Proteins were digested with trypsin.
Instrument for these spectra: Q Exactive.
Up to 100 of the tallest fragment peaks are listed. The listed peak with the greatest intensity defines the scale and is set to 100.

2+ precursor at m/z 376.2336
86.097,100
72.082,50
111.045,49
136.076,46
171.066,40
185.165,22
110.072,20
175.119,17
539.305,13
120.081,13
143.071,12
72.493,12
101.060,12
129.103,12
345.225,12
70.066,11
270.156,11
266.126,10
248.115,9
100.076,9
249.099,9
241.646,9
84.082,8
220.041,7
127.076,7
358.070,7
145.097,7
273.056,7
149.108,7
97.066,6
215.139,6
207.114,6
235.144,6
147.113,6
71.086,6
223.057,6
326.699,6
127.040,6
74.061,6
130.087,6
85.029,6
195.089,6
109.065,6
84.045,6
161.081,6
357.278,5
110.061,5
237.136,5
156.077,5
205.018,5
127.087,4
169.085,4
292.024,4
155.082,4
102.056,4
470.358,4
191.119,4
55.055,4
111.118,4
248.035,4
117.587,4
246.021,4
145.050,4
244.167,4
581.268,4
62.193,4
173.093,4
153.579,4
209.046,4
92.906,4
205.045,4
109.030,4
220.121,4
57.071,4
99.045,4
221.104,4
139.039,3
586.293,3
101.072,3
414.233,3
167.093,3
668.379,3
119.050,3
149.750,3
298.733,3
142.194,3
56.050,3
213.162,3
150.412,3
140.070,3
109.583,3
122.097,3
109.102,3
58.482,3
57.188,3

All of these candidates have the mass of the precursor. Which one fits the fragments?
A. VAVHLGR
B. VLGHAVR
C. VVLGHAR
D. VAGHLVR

VLGHAVR, candidate B. The b and y ions that match come to 4 for A, 7 for B, 2 for C and 2 for D.

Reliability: 0.90
Ion assignments:
  86.097 imm L/I
  72.082 imm V
  185.165 a2
  110.072 imm H
  175.119 y1
  539.305 y5
  345.225 y3
  270.156 y5++
  266.126 internal GHA
  241.646 y4++
  326.699 y6++
  213.162 b2